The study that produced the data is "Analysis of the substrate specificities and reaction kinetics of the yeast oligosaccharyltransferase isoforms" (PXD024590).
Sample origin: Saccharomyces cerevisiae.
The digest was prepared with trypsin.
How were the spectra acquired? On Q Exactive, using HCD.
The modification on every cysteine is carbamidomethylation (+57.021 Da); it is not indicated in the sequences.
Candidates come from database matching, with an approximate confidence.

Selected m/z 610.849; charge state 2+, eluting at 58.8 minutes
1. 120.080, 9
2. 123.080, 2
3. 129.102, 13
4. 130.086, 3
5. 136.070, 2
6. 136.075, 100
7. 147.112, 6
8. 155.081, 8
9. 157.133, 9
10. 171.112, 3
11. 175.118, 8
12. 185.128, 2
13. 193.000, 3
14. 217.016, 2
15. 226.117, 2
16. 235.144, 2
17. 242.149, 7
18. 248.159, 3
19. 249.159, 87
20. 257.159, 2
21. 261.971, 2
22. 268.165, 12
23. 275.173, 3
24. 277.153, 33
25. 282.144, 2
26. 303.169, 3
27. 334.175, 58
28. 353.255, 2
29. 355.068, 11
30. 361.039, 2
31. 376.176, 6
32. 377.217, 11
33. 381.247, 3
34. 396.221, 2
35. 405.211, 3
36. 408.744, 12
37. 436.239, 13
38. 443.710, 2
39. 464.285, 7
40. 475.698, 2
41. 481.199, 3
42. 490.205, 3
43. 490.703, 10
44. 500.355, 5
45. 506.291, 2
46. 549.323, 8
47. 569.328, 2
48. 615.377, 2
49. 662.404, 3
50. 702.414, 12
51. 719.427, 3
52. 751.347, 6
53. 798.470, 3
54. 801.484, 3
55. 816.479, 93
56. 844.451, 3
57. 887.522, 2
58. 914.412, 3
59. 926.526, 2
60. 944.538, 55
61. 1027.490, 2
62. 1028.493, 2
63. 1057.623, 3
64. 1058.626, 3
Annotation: 129.102 y1-H2O, 130.086 y1-NH3, 136.075 imm(Y), 147.112 y1, 155.081 internal PG, 171.112 internal LG, 226.117 internal GAP, 242.149 internal LGA, 248.159 y2, 249.159 a2, 268.165 internal PGL, 277.153 b2, 334.175 b3, 377.217 a4, 381.247 internal PGLL, 405.211 b4, 408.744 y8++, 436.239 y4, 549.323 y5, 569.328 internal PGLLTS, 662.404 y6, 719.427 y7, 798.470 y8-H2O, 816.479 y8, 887.522 y9, 926.526 y10-H2O, 944.538 y10, 1057.623 y11, 1058.626 y11 iso1
Match: YLGAPGLLTSTK
Match confidence: 0.99
Chemical formula: C56H93N13O17
Theoretical neutral mass: 1219.6812 Da
Share of listed intensity explained: 80%
Neutral mass: 1219.683 Da
Specificity: one end was not made by the enzyme